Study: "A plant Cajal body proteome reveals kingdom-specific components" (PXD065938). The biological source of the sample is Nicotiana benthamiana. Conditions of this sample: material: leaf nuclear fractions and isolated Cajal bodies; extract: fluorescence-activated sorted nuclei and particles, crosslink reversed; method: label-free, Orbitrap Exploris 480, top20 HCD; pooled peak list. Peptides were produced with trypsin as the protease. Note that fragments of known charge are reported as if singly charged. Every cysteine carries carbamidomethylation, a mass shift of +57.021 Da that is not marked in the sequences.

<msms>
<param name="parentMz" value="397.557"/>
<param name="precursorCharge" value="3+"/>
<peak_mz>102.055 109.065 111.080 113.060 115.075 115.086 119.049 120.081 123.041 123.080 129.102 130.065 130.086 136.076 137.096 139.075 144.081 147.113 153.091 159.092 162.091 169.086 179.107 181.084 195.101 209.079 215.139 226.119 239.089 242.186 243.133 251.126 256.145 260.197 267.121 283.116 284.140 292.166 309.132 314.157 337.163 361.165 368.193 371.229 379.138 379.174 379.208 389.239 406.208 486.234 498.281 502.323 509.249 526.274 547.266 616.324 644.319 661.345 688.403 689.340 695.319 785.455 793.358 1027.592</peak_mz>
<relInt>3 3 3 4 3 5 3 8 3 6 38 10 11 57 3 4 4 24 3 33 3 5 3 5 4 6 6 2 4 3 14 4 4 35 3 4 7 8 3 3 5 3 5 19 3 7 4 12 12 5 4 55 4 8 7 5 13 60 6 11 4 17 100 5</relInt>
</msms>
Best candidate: YKNPWLELK [very strong, 99%]
Modified residues: none
Calculated monoisotopic mass: 1189.6495 Da
Cleavages seen: 8 of 8
Observed mass: 1189.649 Da
Ions assigned: immonium E 102.055 | y1-H2O 129.102 | y1-NH3 130.086 | immonium Y 136.076 | y1 147.113 | immonium W 159.092 | int LE-CO 215.139 | y2-H2O 242.186 | int LE 243.133 | int PW-CO 256.145 | y2 260.197 | int PW 284.140 | b2 292.166 | y3-H2O 371.229 | y3 389.239 | b3 406.208 | b4-NH3 486.234 | y4 502.323 | int KNPW 526.274 | a5 661.345 | y5 688.403 | b5 689.340 | y6 785.455 | y8 1027.592